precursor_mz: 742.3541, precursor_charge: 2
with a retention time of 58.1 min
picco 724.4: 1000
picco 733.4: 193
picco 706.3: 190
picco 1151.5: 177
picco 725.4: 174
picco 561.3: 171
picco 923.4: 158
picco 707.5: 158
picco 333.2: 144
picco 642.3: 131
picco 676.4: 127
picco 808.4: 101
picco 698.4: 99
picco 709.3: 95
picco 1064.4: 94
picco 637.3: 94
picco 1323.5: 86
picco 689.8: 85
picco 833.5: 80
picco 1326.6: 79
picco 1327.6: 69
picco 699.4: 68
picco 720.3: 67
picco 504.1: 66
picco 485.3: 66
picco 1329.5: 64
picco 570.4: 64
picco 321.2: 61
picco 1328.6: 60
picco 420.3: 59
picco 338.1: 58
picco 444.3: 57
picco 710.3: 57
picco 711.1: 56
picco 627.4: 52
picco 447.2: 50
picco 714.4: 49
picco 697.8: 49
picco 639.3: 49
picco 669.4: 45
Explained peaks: y3 (333.2); y5 (561.3); y6 (676.4); y9 (1064.4); b1 (420.3); b4 (808.4); b5 (923.4); b7 (1151.5); parent-H2O^2+ (733.4)
Proposed sequence: [+304.2071]-DC[+57.0215]LDDLDASR, high, 90%
Modified residues: a TMTpro tag on the N-terminus and carbamidomethylation on C2 | Error: -0.6 ppm | Backbone bonds with an ion: 4 of 9 | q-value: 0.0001 | Organism: Streptomyces formicae | Order not shown by the fragments: C2-D4, L6-D7, A8-R10

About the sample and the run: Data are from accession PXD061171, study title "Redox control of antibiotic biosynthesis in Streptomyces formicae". The analysed material came from Streptomyces formicae. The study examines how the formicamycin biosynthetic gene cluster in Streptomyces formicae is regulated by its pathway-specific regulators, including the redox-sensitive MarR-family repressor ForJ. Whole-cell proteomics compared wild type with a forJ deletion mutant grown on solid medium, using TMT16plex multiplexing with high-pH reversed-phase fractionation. Sample conditions: material: whole-cell biomass; medium: SFM agar; time: 5 days growth. Proteolysis: trypsin. Acquired on Orbitrap Eclipse with CID. Fragment m/z values are accurate only to about 0.5.